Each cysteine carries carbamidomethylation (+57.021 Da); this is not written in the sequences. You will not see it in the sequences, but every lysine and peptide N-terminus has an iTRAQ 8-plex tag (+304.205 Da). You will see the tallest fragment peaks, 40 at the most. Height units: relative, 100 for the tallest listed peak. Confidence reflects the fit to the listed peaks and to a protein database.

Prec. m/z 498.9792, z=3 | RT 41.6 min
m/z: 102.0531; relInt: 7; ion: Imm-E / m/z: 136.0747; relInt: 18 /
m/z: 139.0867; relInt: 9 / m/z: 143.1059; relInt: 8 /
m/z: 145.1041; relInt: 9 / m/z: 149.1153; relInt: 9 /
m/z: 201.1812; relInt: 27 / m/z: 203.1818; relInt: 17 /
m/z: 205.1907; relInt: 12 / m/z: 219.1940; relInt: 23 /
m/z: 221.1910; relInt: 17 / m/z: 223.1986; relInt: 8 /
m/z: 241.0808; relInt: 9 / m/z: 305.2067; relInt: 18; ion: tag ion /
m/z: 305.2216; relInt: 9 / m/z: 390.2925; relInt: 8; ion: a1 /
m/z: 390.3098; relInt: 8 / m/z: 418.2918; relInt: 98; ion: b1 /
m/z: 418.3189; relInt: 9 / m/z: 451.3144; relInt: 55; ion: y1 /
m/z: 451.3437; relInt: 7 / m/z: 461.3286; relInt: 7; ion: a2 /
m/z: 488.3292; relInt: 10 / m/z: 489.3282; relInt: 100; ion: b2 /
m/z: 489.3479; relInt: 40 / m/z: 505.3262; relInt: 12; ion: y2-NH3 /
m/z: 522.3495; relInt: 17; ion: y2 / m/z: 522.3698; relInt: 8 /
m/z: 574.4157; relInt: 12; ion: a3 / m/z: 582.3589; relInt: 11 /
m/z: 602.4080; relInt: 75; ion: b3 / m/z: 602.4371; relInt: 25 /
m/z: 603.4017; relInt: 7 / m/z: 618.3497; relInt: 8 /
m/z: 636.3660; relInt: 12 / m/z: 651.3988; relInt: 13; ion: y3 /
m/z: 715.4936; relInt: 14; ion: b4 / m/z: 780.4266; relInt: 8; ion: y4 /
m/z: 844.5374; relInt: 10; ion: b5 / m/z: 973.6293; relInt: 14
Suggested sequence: IALLEEAK - about even; else LALLEEAK - about even

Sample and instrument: The sample originates from Felis catus. Experimental condition: time: 7 days post-infection. The peptides come from proteins digested with trypsin. Spectrometer: TripleTOF 5600.